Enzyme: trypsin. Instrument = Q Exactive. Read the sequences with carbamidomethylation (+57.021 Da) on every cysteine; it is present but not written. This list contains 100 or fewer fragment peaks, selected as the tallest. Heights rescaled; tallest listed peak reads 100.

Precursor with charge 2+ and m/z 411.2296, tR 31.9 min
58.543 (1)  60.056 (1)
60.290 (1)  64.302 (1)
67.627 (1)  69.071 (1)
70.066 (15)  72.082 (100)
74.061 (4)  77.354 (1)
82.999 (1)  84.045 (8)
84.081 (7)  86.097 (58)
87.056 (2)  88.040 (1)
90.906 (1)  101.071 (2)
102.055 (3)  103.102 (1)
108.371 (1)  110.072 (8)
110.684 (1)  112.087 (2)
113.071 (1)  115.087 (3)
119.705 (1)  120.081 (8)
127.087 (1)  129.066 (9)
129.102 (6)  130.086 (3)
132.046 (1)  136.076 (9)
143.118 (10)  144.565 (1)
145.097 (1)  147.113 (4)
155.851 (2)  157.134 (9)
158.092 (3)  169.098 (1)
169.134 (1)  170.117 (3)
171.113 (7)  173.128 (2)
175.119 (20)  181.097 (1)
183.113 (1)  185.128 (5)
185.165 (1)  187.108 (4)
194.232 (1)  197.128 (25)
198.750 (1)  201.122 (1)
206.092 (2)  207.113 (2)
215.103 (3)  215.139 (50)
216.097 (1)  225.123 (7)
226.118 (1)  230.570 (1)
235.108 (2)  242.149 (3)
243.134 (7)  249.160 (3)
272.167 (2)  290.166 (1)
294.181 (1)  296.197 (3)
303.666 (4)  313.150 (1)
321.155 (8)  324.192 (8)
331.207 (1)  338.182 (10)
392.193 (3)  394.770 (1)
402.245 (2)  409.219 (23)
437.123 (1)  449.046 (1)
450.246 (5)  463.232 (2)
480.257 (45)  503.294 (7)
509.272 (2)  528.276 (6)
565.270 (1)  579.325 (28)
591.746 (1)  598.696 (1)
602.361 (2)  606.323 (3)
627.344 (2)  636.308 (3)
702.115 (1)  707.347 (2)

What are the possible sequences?
EIVAAYR
Certainty: almost certain

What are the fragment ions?
- y1, 175.119
- y2, 338.182
- y3, 409.219
- y4, 480.257
- y5, 579.325
- y5^2, 290.166
- b2, 243.134
- y1-17, 158.092
- y2-17, 321.155
- y3-17, 392.193
- y4-17, 463.232
- b2-18, 225.123
- b3-18, 324.192
- a1, 102.055
- a2, 215.139
- internal-VA-28, 143.118
- internal-VA, 171.113
- internal-AY-28, 207.113
- internal-AY, 235.108
- internal-VAA, 242.149
- imm(V), 72.082
- imm(E-18), 84.045
- imm(L/I), 86.097
- imm(R-17), 112.087
- imm(Y), 136.076

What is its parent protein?
Annexin (anxa5b, A0A8C4I3K7), residues 124 to 130.

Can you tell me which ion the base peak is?
m/z 72.082 corresponds to imm(V), i.e. the immonium ion of valine.

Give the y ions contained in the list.
y1, y2, y3, y4 and y5.